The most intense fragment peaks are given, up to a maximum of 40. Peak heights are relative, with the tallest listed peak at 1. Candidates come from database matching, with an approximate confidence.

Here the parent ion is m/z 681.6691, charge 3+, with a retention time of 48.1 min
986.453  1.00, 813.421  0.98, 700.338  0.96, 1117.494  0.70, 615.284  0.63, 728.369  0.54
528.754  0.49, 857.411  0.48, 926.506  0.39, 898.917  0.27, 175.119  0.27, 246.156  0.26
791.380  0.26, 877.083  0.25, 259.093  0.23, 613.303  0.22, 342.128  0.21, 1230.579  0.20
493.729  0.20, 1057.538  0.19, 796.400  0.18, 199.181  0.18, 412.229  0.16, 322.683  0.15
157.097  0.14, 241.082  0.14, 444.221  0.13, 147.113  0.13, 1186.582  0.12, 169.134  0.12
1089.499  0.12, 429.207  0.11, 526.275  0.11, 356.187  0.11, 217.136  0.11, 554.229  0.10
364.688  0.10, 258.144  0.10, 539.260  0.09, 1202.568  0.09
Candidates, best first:
#1 RATDNGLEEMILSSNHQK: 99%
Bond coverage: 12 of 17; Protein match: Zinc finger CCCH-type antiviral protein 1 (Zc3hav1, Q3UPF5); Species: Mus musculus; Stretches of unproven order: R1-D4, N5-G6, H16-Q17
Assigned peaks: 147.113: y1 | 241.082: internal-EE-H2O | 258.144: y2-NH3 | 259.093: internal-EE | 364.688: b7++ | 412.229: y3 | 429.207: b8++ | 444.221: b4 | 493.729: b9++ | 526.275: y4 | 613.303: y5 | 615.284: b6 | 700.338: y6 | 728.369: b7 | 791.380: y14-H2O++ | 796.400: y7-NH3 | 813.421: y7 | 857.411: b8 | 926.506: y8 | 986.453: b9 | 1057.538: y9 | 1089.499: a10 | 1117.494: b10 | 1186.582: y10 | 1230.579: b11

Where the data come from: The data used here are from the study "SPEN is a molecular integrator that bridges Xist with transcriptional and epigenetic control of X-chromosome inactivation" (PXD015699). The sample material stems from Mus musculus. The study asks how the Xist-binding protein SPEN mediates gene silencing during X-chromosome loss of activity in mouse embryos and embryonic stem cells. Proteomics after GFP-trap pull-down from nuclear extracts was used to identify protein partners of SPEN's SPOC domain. The sample: material: nuclear extract; extract: GFP-trap immunoprecipitate. enzyme=trypsin. Note that the data were acquired on Q Exactive HF-X with HCD fragmentation.